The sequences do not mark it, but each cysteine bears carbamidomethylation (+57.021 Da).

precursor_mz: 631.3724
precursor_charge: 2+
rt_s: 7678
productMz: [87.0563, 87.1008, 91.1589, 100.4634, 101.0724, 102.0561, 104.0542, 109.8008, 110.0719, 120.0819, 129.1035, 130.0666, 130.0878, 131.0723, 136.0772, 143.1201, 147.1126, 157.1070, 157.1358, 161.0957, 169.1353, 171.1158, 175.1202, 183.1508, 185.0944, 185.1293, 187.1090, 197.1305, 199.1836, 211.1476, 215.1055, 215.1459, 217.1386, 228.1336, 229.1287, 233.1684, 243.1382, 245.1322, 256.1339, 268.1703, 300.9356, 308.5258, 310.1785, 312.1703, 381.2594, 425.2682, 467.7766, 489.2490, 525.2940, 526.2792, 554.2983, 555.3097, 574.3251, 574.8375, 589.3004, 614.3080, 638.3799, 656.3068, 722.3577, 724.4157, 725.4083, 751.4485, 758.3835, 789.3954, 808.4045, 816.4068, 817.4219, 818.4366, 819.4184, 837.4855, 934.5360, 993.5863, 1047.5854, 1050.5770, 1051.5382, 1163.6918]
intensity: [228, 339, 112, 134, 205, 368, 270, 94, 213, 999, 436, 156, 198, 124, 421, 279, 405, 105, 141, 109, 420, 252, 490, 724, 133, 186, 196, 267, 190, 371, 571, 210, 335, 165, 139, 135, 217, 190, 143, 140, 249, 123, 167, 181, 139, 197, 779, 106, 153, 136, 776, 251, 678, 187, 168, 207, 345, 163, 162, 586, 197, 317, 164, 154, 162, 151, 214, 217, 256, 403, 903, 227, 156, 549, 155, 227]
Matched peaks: {"120.0819": "imm. F", "934.5360": "y8", "467.7766": "y8++", "554.2983": "y4", "724.4157": "y6", "215.1055": "b2", "129.1035": "y1-H2O", "136.0772": "imm. Y", "147.1126": "y1", "837.4855": "y7", "130.0878": "y1-NH3", "187.1090": "a2", "310.1785": "y2"}
Possible identities:
1) VDLPLGLPFYK: almost certain, 99%
Elemental formula: C63H96N12O15
Backbone bonds with an ion: 7 of 10
From protein: E3 ubiquitin-protein ligase TRIP12 (TRIP12, Q14669)
Organism: Homo sapiens
Observed mass: 1260.730 Da
Residues whose order the peaks leave open: V1-D2, G6-L7, P8-F9

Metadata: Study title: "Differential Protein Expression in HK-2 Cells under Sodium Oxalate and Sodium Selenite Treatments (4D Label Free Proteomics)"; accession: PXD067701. The sample originates from Homo sapiens. Sample conditions: strain: HK-2; material: cells. Cleaved with trypsin. The measurements used Q Exactive as the mass spectrometer and HCD for fragmentation.